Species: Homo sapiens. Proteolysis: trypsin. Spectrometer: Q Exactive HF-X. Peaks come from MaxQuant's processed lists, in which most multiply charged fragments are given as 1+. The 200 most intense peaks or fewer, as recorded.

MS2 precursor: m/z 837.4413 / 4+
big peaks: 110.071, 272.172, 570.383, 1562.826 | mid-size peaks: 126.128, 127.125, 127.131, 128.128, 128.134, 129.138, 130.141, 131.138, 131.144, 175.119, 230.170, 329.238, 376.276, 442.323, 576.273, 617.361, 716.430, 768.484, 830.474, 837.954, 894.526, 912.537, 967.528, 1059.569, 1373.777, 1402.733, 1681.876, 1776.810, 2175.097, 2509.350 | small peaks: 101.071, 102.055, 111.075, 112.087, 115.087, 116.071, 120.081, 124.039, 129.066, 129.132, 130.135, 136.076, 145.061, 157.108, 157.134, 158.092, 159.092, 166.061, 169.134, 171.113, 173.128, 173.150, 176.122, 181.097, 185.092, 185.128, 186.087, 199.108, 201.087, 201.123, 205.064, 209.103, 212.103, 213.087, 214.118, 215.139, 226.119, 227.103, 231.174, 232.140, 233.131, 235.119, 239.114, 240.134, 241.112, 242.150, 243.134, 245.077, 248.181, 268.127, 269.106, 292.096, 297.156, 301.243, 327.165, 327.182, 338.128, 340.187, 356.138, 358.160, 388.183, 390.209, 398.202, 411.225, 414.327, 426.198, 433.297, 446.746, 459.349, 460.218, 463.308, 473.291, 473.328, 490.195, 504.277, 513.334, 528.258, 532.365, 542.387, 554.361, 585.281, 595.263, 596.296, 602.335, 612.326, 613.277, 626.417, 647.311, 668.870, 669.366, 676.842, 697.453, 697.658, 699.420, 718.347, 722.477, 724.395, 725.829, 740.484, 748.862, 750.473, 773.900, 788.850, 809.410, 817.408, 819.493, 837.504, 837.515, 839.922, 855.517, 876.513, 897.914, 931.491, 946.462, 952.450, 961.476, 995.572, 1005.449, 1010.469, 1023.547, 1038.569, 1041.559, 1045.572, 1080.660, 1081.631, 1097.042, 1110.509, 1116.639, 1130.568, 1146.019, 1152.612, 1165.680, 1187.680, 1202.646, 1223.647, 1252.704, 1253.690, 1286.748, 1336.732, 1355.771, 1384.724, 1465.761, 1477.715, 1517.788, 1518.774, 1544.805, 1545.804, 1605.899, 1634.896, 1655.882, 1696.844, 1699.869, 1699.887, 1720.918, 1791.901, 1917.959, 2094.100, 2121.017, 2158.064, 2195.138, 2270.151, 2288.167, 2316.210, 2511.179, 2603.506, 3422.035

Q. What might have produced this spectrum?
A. (tmt)-VIQPTSGM(ox)IGSLSMHPELANAHNVIVTER 99%

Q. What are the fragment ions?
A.
570.383: b(3)
1562.826: y(14)
110.071: immonium H
175.119: y(1)
768.484: b(5)
830.474: y(7)
894.526: b(7)-H2O
128.134: reporter ion
442.323: b(2)
230.170: whole tag
912.537: b(7)
128.128: reporter ion
1059.569: b(8)
129.138: reporter ion
967.528: y(8)
130.141: reporter ion
131.144: reporter ion
126.128: reporter ion
617.361: y(5)
329.238: b(1)
131.138: reporter ion
127.131: reporter ion
127.125: reporter ion
2175.097: y(20)
1681.876: y(15)-H2O
716.430: y(6)
226.119: internal QP
130.135: reporter ion
504.277: y(4)
1152.612: y(10)
1223.647: y(11)
199.108: internal PT
227.103: internal PE
171.113: internal IG
1038.569: y(9)
1336.732: y(12)
1699.887: y(15)
301.243: a(1)
995.572: b(8)-CH4SO
235.119: internal HP
356.138: internal SMH
340.187: internal PEL
101.071: immonium Q
1917.959: y(17)
269.106: internal MH
201.123: internal SL
158.092: y(1)-NH3
181.097: internal PT-H2O
750.473: b(5)-H2O
542.387: a(3)
855.517: b(6)
205.064: internal GM(ox)
740.484: a(5)
102.055: immonium E
1165.680: b(10)-CH4SO
338.128: internal SMH-H2O
2288.167: y(21)
1544.805: y(14)-H2O
1041.559: b(8)-H2O
292.096: internal SGM(ox)
668.870: y(12)²⁺
112.087: immonium R-NH3
327.165: internal QPT
388.183: y(3)-NH3
243.134: internal EL
490.195: internal PTSGM(ox)
231.174: whole tag isotope
1545.804: y(14)-H2O isotope
129.132: reporter ion
2158.064: y(20)-NH3
111.075: immonium H isotope
411.225: internal PELA
157.134: internal LA-CO
1252.704: b(11)-CH4SO
1720.918: b(15)-CH4SO
241.112: internal MH-CO
242.150: internal IQ
414.327: a(2)
2316.210: b(21)-CH4SO
209.103: internal AH
185.128: internal LA
215.139: internal EL-CO
176.122: y(1) isotope
2270.151: y(21)-H2O
612.326: y(11)²⁺
186.087: internal AN
214.118: internal NV
2195.138: b(19)
145.061: internal SG
157.108: y(1)-H2O
173.128: internal SL-CO
669.366: y(12)²⁺ isotope

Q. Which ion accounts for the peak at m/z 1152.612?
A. The peak at m/z 1152.612 comes from y(10), that is, the last 10 residues (NAHNVIVTER), charge 1+.

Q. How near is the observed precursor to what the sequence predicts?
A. The m/z should be 837.4417 in theory, so the error is -0.5 ppm.

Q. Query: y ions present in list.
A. y1, y4, y5, y6, y7, y8, y9, y10, y11, y12, y14, y15, y17, y20 and y21.

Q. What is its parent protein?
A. Desmoglein-1 (DSG1, Q02413), residues 926 to 954.